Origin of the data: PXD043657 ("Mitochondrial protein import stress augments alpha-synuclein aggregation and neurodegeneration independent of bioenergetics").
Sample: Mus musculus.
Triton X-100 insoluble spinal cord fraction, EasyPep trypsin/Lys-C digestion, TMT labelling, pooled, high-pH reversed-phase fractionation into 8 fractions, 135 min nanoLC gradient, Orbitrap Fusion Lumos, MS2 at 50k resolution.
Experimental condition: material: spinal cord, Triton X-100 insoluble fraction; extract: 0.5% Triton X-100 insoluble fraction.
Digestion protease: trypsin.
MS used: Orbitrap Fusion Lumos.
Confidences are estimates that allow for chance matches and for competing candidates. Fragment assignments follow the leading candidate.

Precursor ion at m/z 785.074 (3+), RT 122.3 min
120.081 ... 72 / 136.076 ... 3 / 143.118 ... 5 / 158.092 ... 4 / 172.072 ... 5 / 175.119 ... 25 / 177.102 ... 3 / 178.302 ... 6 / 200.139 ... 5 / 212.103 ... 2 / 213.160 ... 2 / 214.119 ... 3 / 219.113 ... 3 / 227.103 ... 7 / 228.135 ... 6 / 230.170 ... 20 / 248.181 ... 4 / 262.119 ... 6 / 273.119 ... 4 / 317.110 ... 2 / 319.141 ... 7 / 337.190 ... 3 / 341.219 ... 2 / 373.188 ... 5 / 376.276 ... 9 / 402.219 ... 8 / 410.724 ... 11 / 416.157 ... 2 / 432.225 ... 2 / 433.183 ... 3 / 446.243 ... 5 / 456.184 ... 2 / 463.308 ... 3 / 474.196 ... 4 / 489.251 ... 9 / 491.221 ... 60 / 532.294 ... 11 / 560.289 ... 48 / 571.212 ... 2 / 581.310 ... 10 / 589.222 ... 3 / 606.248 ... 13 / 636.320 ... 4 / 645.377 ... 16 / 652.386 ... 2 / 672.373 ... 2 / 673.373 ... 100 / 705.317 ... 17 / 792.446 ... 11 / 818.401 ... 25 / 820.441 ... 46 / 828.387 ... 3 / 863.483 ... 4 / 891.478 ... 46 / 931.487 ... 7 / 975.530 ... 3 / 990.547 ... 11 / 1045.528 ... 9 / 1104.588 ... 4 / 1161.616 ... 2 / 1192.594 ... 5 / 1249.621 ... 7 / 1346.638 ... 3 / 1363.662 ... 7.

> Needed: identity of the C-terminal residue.
Arginine, written R.

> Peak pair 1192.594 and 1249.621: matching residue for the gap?
That is a gap of 57.027, so it matches glycine (G) (residue mass 57.021).

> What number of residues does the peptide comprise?
A total of 21 residues.

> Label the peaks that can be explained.
y_1 +R: 175.119
y_5: 491.221
y_6 +D: 606.248
y_7 +V: 705.317
y_8 +L: 818.401
y_9 +I: 931.487
y_10 +N: 1045.528
y_11 +F: 1192.594
y_12 +G: 1249.621
y_13 +N: 1363.662
b_2 +(+229.16)-GD: 402.219
b_3 +S: 489.251
b_4 +A: 560.289
b_5 +L: 673.373
b_6 +F: 820.441
b_7 +A: 891.478
b_8 +V: 990.547
b_9 +N: 1104.588
b_10 +G: 1161.616
y_1-NH3: 158.092
y_2-NH3: 273.119
y_5-NH3: 474.196
y_6-NH3: 589.222
y_13-NH3: 1346.638
a_4: 532.294
a_5: 645.377
a_6: 792.446
a_7: 863.483
internal NG: 172.072
internal NI-CO: 200.139
internal LV: 213.160
internal VN: 214.119
internal FA: 219.113
internal NI: 228.135
internal FN: 262.119
internal DGGS: 317.110
internal NGF: 319.141
internal NIL: 341.219
internal FAVN: 432.225
internal NGFN: 433.183
immonium F: 120.081
cleaved tag: 230.170

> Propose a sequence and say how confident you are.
{"(+229.16)-GDSALFAVNGFNILVDGGSDR": 0.99}

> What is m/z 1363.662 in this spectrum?
mz=1363.662; ion=y_13; description=the last 13 residues (NGFNILVDGGSDR), charge 1+

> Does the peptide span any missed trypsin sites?
No.